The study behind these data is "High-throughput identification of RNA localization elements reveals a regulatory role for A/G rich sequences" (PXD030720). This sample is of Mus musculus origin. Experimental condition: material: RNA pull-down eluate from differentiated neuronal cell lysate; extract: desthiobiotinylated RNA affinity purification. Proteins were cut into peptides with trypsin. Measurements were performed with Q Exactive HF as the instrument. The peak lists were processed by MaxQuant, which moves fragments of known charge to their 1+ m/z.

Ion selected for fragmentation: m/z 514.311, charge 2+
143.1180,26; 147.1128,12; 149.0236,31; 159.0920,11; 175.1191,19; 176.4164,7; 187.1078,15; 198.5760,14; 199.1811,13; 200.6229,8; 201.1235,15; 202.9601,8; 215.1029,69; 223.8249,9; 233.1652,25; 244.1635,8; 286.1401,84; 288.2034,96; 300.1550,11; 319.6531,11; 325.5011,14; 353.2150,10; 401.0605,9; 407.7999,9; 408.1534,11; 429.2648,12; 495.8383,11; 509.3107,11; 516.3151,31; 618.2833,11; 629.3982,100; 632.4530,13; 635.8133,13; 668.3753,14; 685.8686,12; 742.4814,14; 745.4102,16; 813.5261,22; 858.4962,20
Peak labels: 175.1191: y1 +R | 288.2034: y2 +L | 516.3151: y4 +ID | 629.3982: y5 +L | 742.4814: y6 +L | 813.5261: y7 +A | 215.1029: b2 +VD | 286.1401: b3 +A | 187.1078: a2 | 300.1550: internal-DAL
Candidates, best first:
- VDALLIDLR	near certain, 99%
PTMs: none
Formula: C46H82N12O14
Calculated monoisotopic mass: 1026.6073 Da
Explained intensity: 55%
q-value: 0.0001
Observed mass: 1026.607 Da